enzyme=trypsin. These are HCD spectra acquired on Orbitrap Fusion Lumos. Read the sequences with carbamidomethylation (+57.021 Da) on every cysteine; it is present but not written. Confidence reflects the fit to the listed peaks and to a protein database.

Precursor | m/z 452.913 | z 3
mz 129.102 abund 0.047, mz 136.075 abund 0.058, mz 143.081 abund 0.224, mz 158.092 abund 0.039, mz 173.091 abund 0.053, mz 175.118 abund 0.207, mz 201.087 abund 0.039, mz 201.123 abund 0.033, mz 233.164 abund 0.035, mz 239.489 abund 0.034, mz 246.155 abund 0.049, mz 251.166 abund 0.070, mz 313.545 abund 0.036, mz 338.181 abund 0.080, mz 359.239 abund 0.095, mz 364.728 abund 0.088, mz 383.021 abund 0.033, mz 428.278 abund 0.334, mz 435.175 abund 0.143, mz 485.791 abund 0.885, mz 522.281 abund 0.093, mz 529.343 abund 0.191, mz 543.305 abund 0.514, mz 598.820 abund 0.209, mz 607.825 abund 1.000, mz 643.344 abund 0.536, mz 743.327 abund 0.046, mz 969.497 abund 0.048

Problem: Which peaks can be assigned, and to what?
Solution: y1+ +R (175.118), y2+ +A (246.155), y3+ +I (359.239), y5+ +GL (529.343), y8++ +RVA (428.278), y9++ +D (485.791), y10++ +D (543.305), y11++ +E (607.825), y12++ +A (643.344), b2+ +AA (143.081), y1-NH3+ (158.092), y11-H2O++ (598.820), internal-AE-CO (173.091), internal-AE (201.087)

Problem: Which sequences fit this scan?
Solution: AAEDDRVAGLIAR
Match confidence: confident, 99%
Other possibilities: none in contention

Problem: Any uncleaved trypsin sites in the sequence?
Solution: Yes: after R6 (1 in all).